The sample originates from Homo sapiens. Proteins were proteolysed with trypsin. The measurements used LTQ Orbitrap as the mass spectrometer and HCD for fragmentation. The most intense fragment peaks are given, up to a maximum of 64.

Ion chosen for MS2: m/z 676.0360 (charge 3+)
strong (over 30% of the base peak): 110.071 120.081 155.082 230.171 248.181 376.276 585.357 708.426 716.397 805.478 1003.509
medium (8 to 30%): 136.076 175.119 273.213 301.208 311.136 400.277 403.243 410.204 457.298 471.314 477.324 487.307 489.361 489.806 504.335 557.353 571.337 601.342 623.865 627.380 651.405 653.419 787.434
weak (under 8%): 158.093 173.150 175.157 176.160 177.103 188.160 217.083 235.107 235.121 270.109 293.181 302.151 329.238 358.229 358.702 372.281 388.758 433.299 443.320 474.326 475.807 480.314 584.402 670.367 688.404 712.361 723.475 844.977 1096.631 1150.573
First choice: [+229.1629]-AVGQMATDFAPGFQK[+229.1629] [99%]
Monoisotopic mass: 2025.0759 Da; Share of listed intensity explained: 64%; Protein match: Importin-5 (IPO5, O00410); Measured neutral mass: 2025.086 Da; Peptide ends: one end was not made by the enzyme
Ions assigned: 120.081 (imm(F)), 155.082 (PG internal), 217.083 (TD internal), 230.171 (cleaved tag), 273.213 (a1), 301.208 (b1), 302.151 (PGF internal), 372.281 (a2), 376.276 (y1), 400.277 (b2), 403.243 (y5^2), 457.298 (b3), 487.307 (y2-17), 504.335 (y2), 585.357 (b4), 651.405 (y3), 688.404 (a5), 708.426 (y4), 712.361 (y11-18^2), 716.397 (b5), 787.434 (b6), 805.478 (y5), 1003.509 (b8), 1150.573 (b9)